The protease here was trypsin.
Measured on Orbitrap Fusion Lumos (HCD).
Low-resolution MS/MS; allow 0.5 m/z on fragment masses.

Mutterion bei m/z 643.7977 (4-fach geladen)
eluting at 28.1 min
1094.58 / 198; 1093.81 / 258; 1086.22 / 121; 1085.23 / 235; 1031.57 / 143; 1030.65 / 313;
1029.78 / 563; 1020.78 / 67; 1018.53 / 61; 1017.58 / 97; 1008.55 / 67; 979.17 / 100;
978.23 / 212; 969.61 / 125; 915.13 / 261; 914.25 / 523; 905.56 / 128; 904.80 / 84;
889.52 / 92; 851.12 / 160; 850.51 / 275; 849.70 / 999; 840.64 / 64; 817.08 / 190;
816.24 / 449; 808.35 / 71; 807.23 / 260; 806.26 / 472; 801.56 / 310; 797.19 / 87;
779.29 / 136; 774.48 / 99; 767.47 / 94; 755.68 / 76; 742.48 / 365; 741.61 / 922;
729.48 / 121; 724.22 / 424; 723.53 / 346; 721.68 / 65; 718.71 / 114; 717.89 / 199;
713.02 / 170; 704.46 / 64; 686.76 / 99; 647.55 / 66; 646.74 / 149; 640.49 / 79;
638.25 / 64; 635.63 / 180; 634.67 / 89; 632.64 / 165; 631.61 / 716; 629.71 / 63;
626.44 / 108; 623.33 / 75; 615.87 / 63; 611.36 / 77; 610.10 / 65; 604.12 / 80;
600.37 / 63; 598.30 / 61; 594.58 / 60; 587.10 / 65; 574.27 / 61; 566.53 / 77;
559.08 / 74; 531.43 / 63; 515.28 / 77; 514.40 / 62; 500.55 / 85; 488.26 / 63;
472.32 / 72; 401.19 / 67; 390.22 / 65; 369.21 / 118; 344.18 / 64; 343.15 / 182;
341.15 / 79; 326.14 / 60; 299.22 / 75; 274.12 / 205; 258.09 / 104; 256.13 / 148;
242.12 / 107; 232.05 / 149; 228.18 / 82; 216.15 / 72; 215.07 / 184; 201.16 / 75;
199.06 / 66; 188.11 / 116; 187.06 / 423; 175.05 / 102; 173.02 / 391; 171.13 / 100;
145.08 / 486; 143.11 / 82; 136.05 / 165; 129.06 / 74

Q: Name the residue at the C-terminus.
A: R, that is, arginine.

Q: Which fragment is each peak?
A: y1+ at 175.05, y4+ at 611.36, y5+ at 774.48, y7+ at 1008.55, y9++ at 631.61, y10++ at 713.02, y11++ at 741.61, y12++ at 806.26, y13++ at 849.70, y14++ at 914.25, y15++ at 978.23, y16++ at 1029.78, y16+++ at 686.76, y17++ at 1093.81, b2+ at 173.02, b3+ at 274.12, b5+ at 515.28, b3-H2O+ at 256.13, b4-H2O+ at 369.21, a2+ at 145.08, y17+++ or b7-NH3+ at 729.48, Imm-Y at 136.05

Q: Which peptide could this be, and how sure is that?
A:
#1 TATLQCQESEGYPRPHYSWYR, 99%